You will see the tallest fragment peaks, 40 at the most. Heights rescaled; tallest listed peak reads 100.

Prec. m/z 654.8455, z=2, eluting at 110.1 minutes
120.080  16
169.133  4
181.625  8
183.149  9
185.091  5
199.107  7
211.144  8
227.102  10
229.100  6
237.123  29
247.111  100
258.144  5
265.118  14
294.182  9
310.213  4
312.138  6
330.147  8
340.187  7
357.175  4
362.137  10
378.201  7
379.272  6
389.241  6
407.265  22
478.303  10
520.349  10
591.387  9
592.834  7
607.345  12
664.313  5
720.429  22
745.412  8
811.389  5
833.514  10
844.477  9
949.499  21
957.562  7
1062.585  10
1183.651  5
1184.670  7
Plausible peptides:
1. IPPVLAELNDPM, 99%
Bonds covered: 8 of 11 | Neutral mass: 1307.676 Da | Cleavage: one end was not made by the enzyme | Stretches of unproven order: I1-P2, P3-V4, P11-M12
Labelled peaks: 183.15 [a2], 211.14 [b2], 229.10 [y2-H2O], 247.11 [y2], 294.18 [internal-PPV], 310.21 [internal-PVL], 357.18 [internal-ELN], 362.14 [y3], 379.27 [a4], 407.27 [b4], 478.30 [internal-PPVLA], 520.35 [b5], 591.39 [b6], 607.35 [internal-PPVLAE], 720.43 [b7], 833.51 [b8], 1062.59 [b10]

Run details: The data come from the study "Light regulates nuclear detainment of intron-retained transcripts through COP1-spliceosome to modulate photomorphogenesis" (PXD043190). The analysed material came from Arabidopsis thaliana. Sample details: genotype: DCS2 overexpression (YFP tag); treatment: immunoprecipitation bait DCS2 (YFP tag). Peptides were produced with trypsin as the protease. Acquired on Orbitrap Fusion with HCD.